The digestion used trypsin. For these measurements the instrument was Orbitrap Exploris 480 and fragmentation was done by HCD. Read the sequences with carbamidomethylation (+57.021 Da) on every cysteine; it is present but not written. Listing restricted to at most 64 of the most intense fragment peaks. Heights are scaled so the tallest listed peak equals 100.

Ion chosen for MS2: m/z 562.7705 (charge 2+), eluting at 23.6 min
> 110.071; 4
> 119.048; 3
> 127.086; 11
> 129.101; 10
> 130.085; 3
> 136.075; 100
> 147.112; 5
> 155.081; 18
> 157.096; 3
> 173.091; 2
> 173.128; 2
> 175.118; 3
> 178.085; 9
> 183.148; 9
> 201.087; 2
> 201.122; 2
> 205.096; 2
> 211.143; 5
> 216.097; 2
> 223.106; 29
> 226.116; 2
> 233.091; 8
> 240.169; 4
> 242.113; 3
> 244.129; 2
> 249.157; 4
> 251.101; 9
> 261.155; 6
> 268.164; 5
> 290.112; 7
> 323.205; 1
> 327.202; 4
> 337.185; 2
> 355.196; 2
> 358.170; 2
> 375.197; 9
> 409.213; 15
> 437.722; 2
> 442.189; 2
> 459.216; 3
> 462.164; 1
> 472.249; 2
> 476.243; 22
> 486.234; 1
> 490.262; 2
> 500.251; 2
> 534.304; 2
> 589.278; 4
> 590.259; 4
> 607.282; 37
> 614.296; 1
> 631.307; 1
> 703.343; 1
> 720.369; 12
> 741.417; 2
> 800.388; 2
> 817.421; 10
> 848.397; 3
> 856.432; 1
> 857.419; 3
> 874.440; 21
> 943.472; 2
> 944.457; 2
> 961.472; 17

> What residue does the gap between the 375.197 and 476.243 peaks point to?
The gap amounts to 101.046; the matching residue is threonine (T) at residue mass 101.048.

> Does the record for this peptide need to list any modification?
No modifications to list.

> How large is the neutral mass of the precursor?
From (m/z − 1.00728) × 2 we get 1123.526 Da.

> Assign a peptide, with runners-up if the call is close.
#1 YSGPIMTNNK 99%

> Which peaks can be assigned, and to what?
136.075,immonium Y
607.282,y(5)
223.106,a(2)
476.243,y(4)
874.440,y(8)
155.081,internal GP
961.472,y(9)
409.213,y(7)^2
720.369,y(6)
127.086,internal GP-28
129.101,y(1)-18
817.421,y(7)
183.148,internal PI-28
251.101,b(2)
375.197,y(3)
233.091,b(2)-18
290.112,b(3)-18
261.155,y(2)
147.112,y(1)
268.164,internal GPI
211.143,internal PI
590.259,y(5)-17
589.278,y(5)-18
242.113,internal SGP
459.216,y(4)-17
857.419,y(8)-17
130.085,y(1)-17
355.196,internal SGPI
358.170,y(3)-17
216.097,internal TN
500.251,b(5)-18
800.388,y(7)-17
244.129,y(2)-17
437.722,y(8)^2
856.432,y(8)-18
703.343,y(6)-17